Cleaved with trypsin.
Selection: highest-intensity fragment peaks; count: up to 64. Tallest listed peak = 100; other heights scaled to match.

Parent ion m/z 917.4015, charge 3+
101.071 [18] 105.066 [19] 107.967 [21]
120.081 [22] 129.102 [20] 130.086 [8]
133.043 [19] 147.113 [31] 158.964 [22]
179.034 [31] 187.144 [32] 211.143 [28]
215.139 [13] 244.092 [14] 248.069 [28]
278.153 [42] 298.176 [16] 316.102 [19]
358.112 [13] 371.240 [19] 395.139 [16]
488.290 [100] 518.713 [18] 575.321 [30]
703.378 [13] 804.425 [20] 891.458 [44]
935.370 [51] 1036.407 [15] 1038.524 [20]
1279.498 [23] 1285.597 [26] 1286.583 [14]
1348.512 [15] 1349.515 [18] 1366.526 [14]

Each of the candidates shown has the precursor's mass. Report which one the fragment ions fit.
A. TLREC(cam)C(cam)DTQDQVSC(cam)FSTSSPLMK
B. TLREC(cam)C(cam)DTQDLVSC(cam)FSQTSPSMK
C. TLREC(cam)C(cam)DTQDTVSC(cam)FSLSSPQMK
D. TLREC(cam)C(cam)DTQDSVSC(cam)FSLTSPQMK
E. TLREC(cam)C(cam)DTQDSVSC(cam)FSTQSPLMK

Answer: E
Per candidate, the matched b and y ions number 10 for A, 8 for B, 8 for C, 13 for D and 16 for E.

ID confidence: 99%
Peak identities:
ion	m/z
y1	147.113
y2	278.153
y4	488.290
y5	575.321
y6	703.378
y7	804.425
y8	891.458
y9	1038.524
y11	1285.597
b2	215.139
b3	371.240
b7	935.370
b8	1036.407
b8++	518.713
b10	1279.498
b11	1366.526
y1-H2O	129.102
y1-NH3	130.086
b11-H2O	1348.512
b11-NH3	1349.515
a2	187.144
internal PL	211.143
internal QD	244.092
internal SC(cam)	248.069
internal SPL	298.176
internal SC(cam)F	395.139
immonium Q	101.071
immonium F	120.081
immonium C(cam)	133.043